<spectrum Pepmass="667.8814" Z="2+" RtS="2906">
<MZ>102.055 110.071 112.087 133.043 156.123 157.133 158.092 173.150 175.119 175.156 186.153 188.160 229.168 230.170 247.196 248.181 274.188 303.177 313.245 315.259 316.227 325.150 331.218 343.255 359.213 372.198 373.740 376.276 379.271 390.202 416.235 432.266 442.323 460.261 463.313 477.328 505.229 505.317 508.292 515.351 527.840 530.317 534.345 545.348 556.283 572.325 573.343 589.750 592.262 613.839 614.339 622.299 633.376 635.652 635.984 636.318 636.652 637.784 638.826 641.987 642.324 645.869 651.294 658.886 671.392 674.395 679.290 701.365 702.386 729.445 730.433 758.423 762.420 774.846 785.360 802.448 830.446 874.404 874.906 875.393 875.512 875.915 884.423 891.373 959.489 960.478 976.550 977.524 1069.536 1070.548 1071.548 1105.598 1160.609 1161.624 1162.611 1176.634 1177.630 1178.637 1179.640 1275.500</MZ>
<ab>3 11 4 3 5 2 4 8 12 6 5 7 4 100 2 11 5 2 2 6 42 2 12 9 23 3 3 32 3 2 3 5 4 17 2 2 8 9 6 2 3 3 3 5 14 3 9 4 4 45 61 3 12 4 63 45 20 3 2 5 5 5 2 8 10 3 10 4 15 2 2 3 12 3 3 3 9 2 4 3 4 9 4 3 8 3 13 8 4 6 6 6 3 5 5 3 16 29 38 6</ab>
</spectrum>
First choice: [TMT6plex]-ETIEQEK[TMT6plex], very strong, 99%
Mods: a TMT 6/10/11-plex tag on the N-terminus and a TMT 6/10/11-plex tag on K7
Formula: C52[13C]8H101N11[15N]2O20
Monoisotopic mass: 1333.7495 Da
Bonds covered: 6 of 6
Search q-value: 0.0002
Neutral mass: 1333.748 Da
Residues the ladder does not order: none
Annotation: 102.055 (imm. E); 230.170 (intact tag); 331.218 (a1); 359.213 (b1); 376.276 (y1); 432.266 (a2); 460.261 (b2); 505.317 (y2); 545.348 (a3); 573.343 (b3); 633.376 (y3); 674.395 (a4); 702.386 (b4); 762.420 (y4); 802.448 (a5); 830.446 (b5); 875.512 (y5); 959.489 (b6); 976.550 (y6)

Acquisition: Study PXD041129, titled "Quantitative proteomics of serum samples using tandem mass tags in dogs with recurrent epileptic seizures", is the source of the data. The sample was taken from Canis lupus. Sample conditions: material: serum. Peptides were produced with trypsin as the protease. Mass spectrometer: Q Exactive.